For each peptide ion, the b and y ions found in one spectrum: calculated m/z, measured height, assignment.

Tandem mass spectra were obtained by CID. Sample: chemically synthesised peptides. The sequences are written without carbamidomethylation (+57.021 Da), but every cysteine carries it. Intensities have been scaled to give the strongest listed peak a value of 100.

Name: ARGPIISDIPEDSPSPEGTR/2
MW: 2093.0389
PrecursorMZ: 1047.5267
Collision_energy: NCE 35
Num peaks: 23
333.1881 3 y3
559.2834 2 y5
646.3155 2 y6
743.3682 4 y7
800.3785 3 y15(2+)
810.4468 73 b8
830.4003 100 y8
923.5309 8 b9
945.4272 6 y9
1012.0082 2 y19(2+)
1020.5837 1 b10
1074.4698 1 y10
1149.6262 6 b11
1171.5226 12 y11
1264.6532 87 b12
1284.6067 52 y12
1351.6852 3 b13
1399.6335 1 y13
1486.6656 3 y14
1535.7700 2 b15
1599.7496 1 y15
1761.8654 7 b17
1866.9080 3 y18

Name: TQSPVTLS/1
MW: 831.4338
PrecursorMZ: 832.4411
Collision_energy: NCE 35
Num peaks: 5
513.2667 12 b5
516.3028 35 y5
603.3348 25 y6
614.3144 9 b6
727.3985 100 b7

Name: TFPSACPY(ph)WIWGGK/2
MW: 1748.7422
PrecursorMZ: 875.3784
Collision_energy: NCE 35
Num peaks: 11
447.2350 2 y4
504.2453 1 b5
664.2759 3 b6
751.3203 100 y12(2+)
761.3287 1 b7
824.8546 1 y13(2+)
1086.4808 13 y8
1246.5115 10 y9
1317.5486 2 y10
1489.6011 1 b11
1501.6334 2 y12

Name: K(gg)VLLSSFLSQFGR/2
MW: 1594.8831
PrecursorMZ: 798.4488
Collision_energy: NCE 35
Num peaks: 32
232.1404 3 y2
342.2136 24 b2
379.2088 14 y3
427.7296 4 y7(2+)
445.2607 3 b7(2+)
455.2976 55 b3
471.2456 2 y8(2+)
501.8028 3 b8(2+)
507.2674 23 y4
514.7616 5 y9(2+)
545.3188 2 b9(2+)
568.3817 56 b4
594.2994 48 y5
609.3481 4 b10(2+)
627.8457 9 y11(2+)
655.4138 21 b5
677.3799 3 y12(2+)
682.8823 2 b11(2+)
707.3835 37 y6
711.3930 3 b12(2+)
742.4457 100 b6
854.4519 84 y7
889.5142 20 b7
941.4839 33 y8
1002.5983 26 b8
1028.5160 100 y9
1089.6302 9 b9
1141.6000 76 y10
1217.6888 12 b10
1254.6841 90 y11
1353.7526 3 y12
1364.7572 10 b11

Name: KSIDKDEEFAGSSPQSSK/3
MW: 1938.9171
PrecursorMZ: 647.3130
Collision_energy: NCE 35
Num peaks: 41
216.1343 2 b2
234.1448 2 y2
286.6738 1 b5(2+)
321.1768 6 y3
329.2183 3 b3
344.1872 3 b6(2+)
360.6798 2 y7(2+)
389.1905 1 y8(2+)
408.7085 3 b7(2+)
424.7090 3 y9(2+)
444.2453 11 b4
449.2354 2 y4
473.2298 7 b8(2+)
498.2433 6 y10(2+)
546.2882 55 y5
562.7646 3 y11(2+)
572.3402 7 b5
582.2826 69 b10(2+)
610.7933 24 b11(2+)
627.2858 7 y12(2+)
633.3203 33 y6
684.7993 1 y13(2+)
687.3672 5 b6
697.8253 18 b13(2+)
720.3522 25 y7
746.3517 2 b14(2+)
748.8468 8 y14(2+)
777.3737 100 y8
806.3603 4 y15(2+)
810.3810 6 b15(2+)
816.4098 4 b7
848.4108 56 y9
853.8970 4 b16(2+)
862.9023 8 y16(2+)
897.4130 15 b17(2+)
906.4183 87 y17(2+)
945.4524 12 b8
995.4792 9 y10
1092.5208 5 b9
1124.5219 2 y11
1163.5579 2 b10

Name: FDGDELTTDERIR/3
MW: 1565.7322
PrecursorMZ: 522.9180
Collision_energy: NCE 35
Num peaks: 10
263.1026 10 b2
287.1770 5 y4(2+)
395.2143 1 y6(2+)
435.1510 1 b4
445.7382 7 y7(2+)
502.2802 11 y8(2+)
566.8015 15 y9(2+)
624.3149 2 y10(2+)
652.8257 100 y11(2+)
710.3392 17 y12(2+)

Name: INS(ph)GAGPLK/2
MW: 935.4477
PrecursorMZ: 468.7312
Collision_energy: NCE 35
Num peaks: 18
147.1128 18 y1
228.1343 51 b2
243.1577 3 y5(2+)
260.1969 21 y2
355.1677 9 y7(2+)
357.2496 22 y3
395.1326 22 b3
412.1891 20 y8(2+)
414.2711 95 y4
452.1541 4 b4
485.3082 15 y5
523.1912 10 b5
542.3297 48 y6
580.2126 3 b6
677.2654 2 b7
709.3280 100 y7
790.3495 15 b8
823.3710 73 y8

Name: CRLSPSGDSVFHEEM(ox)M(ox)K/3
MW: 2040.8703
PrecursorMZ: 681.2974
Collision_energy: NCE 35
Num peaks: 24
418.6675 42 y6(2+)
437.1978 17 b8(2+)
441.1836 17 y3
480.7138 33 b9(2+)
492.2017 42 y7(2+)
517.2551 25 b4
530.2480 8 b10(2+)
570.2262 17 y4
585.2519 100 y9(2+)
603.7822 8 b11(2+)
672.3117 83 b12(2+)
699.2688 33 y5
701.3399 8 b6
736.8330 33 b13(2+)
801.3543 42 b14(2+)
836.3277 50 y6
863.3766 17 y15(2+)
873.3883 100 b8
874.8720 67 b15(2+)
948.3897 25 b16(2+)
960.4203 33 b9
983.3961 42 y7
1059.4888 50 b10
1206.5571 33 b11

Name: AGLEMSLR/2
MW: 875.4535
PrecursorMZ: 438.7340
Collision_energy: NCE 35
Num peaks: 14
175.1190 7 y1
242.1499 19 b3
288.2030 11 y2
318.1627 2 y5(2+)
371.1925 33 b4
375.2350 100 y3
403.2155 7 y7(2+)
502.2330 15 b5
506.2755 82 y4
589.2650 3 b6
635.3181 83 y5
702.3491 3 b7
748.4022 9 y6
805.4236 6 y7

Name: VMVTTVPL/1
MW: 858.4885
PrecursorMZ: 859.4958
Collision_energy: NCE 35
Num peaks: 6
330.1846 2 b3
429.2708 5 y4
431.2323 1 b4
530.3184 2 y5
532.2800 11 b5
631.3484 100 b6

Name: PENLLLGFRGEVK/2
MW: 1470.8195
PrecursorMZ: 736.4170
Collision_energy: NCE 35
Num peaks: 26
227.1026 7 b2
246.1812 12 y2
341.1456 31 b3
432.2453 7 y4
453.2638 3 y8(2+)
454.2296 21 b4
509.8058 3 y9(2+)
549.3087 3 b10(2+)
566.3478 2 y10(2+)
567.3137 20 b5
588.3464 11 y5
613.8300 16 b11(2+)
623.3693 47 y11(2+)
663.3643 31 b12(2+)
680.3978 18 b6
687.8906 14 y12(2+)
792.4363 100 y7
884.4876 2 b8
905.5203 81 y8
1018.6044 41 y9
1040.5887 11 b9
1097.6102 2 b10
1131.6885 8 y10
1226.6528 55 b11
1245.7313 9 y11
1325.7212 22 b12

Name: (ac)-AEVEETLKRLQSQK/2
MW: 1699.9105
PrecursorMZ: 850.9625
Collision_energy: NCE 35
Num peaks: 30
275.1714 5 y2
342.1660 5 b3
362.2034 2 y3
471.2086 5 b4
471.7426 2 b8(2+)
549.7931 2 b9(2+)
551.3406 3 y9(2+)
600.2512 2 b5
603.3461 4 y5
615.8619 5 y10(2+)
670.3644 1 b11(2+)
680.3832 4 y11(2+)
701.2988 3 b6
713.8804 1 b12(2+)
729.9174 100 y12(2+)
759.4471 13 y6
777.9097 8 b13(2+)
794.4387 15 y13(2+)
814.3829 4 b7
887.5421 6 y7
1000.6262 6 y8
1098.5790 6 b9
1101.6738 5 y9
1211.6631 2 b10
1230.7164 4 y10
1339.7216 8 b11
1359.7590 3 y11
1426.7537 8 b12
1458.8275 4 y12
1554.8123 1 b13